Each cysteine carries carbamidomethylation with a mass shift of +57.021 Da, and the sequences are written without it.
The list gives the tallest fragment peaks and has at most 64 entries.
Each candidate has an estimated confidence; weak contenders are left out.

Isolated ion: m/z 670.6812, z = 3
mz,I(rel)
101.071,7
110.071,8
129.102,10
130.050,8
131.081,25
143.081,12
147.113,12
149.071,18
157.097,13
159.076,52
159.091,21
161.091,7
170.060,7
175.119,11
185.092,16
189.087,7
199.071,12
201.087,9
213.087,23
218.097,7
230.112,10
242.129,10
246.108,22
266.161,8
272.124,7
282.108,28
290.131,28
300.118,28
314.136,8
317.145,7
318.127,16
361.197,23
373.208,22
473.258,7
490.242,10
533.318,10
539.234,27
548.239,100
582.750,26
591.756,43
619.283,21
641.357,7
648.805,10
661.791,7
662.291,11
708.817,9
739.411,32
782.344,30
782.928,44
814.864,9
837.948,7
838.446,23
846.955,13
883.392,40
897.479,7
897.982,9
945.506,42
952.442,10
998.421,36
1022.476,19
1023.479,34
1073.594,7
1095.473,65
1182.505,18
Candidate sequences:
1. [Acetyl]-SSTQSPVAHKPTIMEQVK	confident
PTMs: acetylation on the N-terminus
Calculated mass: 2009.0252 Da
Mass error: -1.7 ppm
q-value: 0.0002
Measured neutral mass: 2009.022 Da
What each peak is:
mz,ion
782.928,y14²⁺
945.506,y8
739.411,y13²⁺
290.131,a3
300.118,b3-H2O
838.446,y15-NH3²⁺
318.127,b3
846.955,y15²⁺
199.071,b2-H2O
147.113,y1
129.102,y1-H2O
533.318,int PVAHK
897.982,y16²⁺+i
110.071,imm(H)
130.050,b1
897.479,y16²⁺
473.258,y8²⁺
189.087,a2
317.145,int STQ
837.948,y15-H2O²⁺
101.071,imm(Q)
1073.594,y9
641.357,y11²⁺

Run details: The analysed material came from Marchantia polymorpha. Conditions of this sample: run type: fraction series; material: thallus with rhizoids; pooled conditions: Tak-1, Tak-2, Mpfer-1, Mpmri-1; extract: strong cation exchange fractionation; fraction: SCX fraction 6. The proteins had been digested by trypsin. Tandem mass spectra were obtained on Q Exactive Plus by means of HCD fragmentation.